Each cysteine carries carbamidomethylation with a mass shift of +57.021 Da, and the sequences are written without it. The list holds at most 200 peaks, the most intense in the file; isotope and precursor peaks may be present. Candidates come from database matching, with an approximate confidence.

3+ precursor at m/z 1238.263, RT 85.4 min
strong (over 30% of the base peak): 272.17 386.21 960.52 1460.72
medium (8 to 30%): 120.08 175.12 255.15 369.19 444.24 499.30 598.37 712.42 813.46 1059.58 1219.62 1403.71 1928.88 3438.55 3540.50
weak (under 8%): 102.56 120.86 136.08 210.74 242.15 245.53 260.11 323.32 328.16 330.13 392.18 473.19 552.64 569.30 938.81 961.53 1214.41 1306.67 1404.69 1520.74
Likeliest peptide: IQNNVSLYDDVILEDDVFCGPSCVFTNVINPR (strong, 90%)
Calculated monoisotopic mass: 3711.7549 Da | Explained intensity: 80% | Measured neutral mass: 3711.767 Da | Residues the ladder does not order: I1-Q2, N3-V5, S6-C19
Ion assignments: 175.12 = y1 | 272.17 = y2 | 386.21 = y3 | 499.30 = y4 | 598.37 = y5 | 712.42 = y6 | 813.46 = y7 | 960.52 = y8 | 1059.58 = y9 | 1219.62 = y10 | 1306.67 = y11 | 1403.71 = y12 | 1460.72 = y13 | 242.15 = b2 | 569.30 = b5 | 255.15 = y2-NH3 | 369.19 = y3-NH3 | 1928.88 = b17-NH3 | 328.16 = int. NNV | 330.13 = int. DDV | 392.18 = int. LYD | 120.08 = imm(F) | 136.08 = imm(Y) | 961.53 = y8+i

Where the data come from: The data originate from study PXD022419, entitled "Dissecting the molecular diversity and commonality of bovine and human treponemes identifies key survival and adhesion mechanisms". Recorded for this sample: material: cell pellet. The digest was prepared with trypsin. Data were collected on Q Exactive.